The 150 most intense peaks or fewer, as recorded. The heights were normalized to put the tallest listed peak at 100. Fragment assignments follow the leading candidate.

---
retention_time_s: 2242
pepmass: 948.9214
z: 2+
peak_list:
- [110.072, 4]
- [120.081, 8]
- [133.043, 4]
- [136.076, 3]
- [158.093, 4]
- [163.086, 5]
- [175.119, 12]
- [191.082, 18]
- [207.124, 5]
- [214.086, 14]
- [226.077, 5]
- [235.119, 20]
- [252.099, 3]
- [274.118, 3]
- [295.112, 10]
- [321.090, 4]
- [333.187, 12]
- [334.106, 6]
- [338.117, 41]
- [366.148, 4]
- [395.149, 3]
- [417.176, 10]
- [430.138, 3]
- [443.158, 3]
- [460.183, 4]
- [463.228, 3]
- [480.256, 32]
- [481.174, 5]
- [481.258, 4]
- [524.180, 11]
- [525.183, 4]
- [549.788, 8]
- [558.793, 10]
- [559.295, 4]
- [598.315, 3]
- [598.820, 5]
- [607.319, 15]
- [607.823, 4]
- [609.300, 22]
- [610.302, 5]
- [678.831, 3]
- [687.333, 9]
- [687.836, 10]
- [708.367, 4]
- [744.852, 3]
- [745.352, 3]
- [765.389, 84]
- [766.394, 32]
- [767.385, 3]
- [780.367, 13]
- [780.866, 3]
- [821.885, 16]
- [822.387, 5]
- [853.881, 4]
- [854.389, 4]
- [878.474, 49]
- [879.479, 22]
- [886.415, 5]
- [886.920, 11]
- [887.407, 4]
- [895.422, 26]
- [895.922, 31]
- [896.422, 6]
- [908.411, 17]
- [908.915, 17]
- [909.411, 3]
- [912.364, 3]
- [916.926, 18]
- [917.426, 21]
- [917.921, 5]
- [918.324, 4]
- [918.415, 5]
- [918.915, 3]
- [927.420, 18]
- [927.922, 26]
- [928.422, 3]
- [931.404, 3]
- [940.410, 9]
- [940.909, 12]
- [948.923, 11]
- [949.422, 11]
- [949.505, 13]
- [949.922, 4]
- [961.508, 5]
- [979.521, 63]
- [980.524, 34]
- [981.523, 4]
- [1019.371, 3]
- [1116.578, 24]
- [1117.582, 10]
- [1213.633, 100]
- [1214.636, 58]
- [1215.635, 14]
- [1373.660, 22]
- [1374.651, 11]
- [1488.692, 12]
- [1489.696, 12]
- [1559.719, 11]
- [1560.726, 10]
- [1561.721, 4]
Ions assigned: H immonium (110.072) | F immonium (120.081) | C(cam) immonium (133.043) | y1-NH3 (158.093) | a1 (163.086) | y1 (175.119) | b1 (191.082) | internal PH-CO (207.124) | internal PH (235.119) | b2-CH4SO (274.118) | y3 (333.187) | internal M[Oxidation]AD (334.106) | b2 (338.117) | internal C[Carbamidomethyl]PH (395.149) | b4-CH4SO (460.183) | y4-NH3 (463.228) | y4 (480.256) | y4 M+1 (481.258) | b4 (524.180) | b4 M+1 (525.183) | y10-H2O 2+ (549.788) | y10 2+ (558.793) | y10 2+ M+1 (559.295) | y11-H2O 2+ (598.315) | y11-H2O 2+ M+1 (598.820) | y11 2+ (607.319) | y11 2+ M+1 (607.823) | y5 (609.300) | y5 M+1 (610.302) | y12 2+ (687.333) | y12 2+ M+1 (687.836) | y6 (708.367) | y13 2+ (744.852) | y13 2+ M+1 (745.352) | y7 (765.389) | y7 M+1 (766.394) | y14 2+ (780.367) | y14 2+ M+1 (780.866) | y15-CH4SO 2+ (821.885) | y15-CH4SO 2+ M+1 (822.387) | y15 2+ (853.881) | y15 2+ M+1 (854.389) | y8 (878.474) | y8 M+1 (879.479) | precursor-CH4SO 2+ (916.926) | precursor-CH4SO 2+ M+1 (917.426) | precursor-CH4SO 2+ M+2 (917.921) | b7 (918.324) | precursor-CH4SO 2+ M+3 (918.415) | precursor-NH3 2+ (940.410) | precursor-NH3 2+ M+1 (940.909) | precursor 2+ (948.923) | precursor 2+ M+1 (949.422) | precursor 2+ M+2 (949.922) | y9-H2O (961.508) | y9 (979.521) | y9 M+1 (980.524) | y9 M+2 (981.523) | b8 (1019.371) | y10 (1116.578) | y10 M+1 (1117.582) | y11 (1213.633) | y11 M+1 (1214.636) | y11 M+2 (1215.635) | y12 (1373.660) | y12 M+1 (1374.651) | y13 (1488.692) | y13 M+1 (1489.696) | y14 (1559.719) | y14 M+1 (1560.726) | y14 M+2 (1561.721)
Putative peptide: [Carbamyl]-FM[Oxidation]ADC[Carbamidomethyl]PHTIGVEFGTR
Match confidence: fairly high, 85%
Chemical formula: C81H121N23O26S2 | Calculated mass: 1895.8295 Da | Intensity explained: 80% | Bonds covered: 14 of 15 | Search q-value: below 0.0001 | Neutral mass: 1895.828 Da

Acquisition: Organism of origin: Mus musculus. enzyme=trypsin. How were the ions fragmented? By HCD.